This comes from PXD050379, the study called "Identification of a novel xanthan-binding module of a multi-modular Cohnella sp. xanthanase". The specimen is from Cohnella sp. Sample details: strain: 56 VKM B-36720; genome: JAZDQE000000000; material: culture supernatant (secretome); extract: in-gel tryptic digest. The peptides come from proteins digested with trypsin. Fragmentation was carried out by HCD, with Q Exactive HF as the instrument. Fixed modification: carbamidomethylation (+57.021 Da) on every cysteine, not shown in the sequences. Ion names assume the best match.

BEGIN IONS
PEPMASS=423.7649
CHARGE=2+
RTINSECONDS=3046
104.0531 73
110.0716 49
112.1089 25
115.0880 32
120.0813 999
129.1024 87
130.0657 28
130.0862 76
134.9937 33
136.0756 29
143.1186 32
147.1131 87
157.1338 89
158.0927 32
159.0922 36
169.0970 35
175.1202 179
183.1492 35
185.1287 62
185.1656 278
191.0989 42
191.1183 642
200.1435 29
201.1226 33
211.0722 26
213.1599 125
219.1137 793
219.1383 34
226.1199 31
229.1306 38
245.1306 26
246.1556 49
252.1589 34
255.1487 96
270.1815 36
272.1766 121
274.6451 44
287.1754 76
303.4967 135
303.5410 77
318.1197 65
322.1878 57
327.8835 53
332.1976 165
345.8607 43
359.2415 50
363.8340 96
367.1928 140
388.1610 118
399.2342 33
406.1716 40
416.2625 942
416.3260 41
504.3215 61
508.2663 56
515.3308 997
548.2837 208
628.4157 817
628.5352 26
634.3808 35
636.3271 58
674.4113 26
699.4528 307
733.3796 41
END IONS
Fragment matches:
| m/z | ion |
|---|---|
| 175.1202 | y1+ +R |
| 246.1556 | y2+ +A |
| 359.2415 | y3+ +L |
| 416.2625 | y4+ +G |
| 515.3308 | y5+ +V |
| 628.4157 | y6+ +I |
| 699.4528 | y7+ +A |
| 219.1137 | b2+ +FA |
| 332.1976 | b3+ +I |
| 158.0927 | y1-NH3+ |
| 229.1306 | y2-NH3+ |
| 399.2342 | y4-NH3+ |
| 191.1183 | a2+ |
| 157.1338 | internal AI-CO |
| 185.1287 | internal AI |
| 185.1656 | internal IV-CO |
| 213.1599 | internal IV |
| 270.1815 | internal IVG |
| 120.0813 | imm(F) |
Interpretation: FAIVGLAR
Reliability: confident
Also possible: none
Modifications: none; Molecular formula: C40H67N11O9; Precursor mass error: +3.5 ppm; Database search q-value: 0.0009; Observed mass: 845.515 Da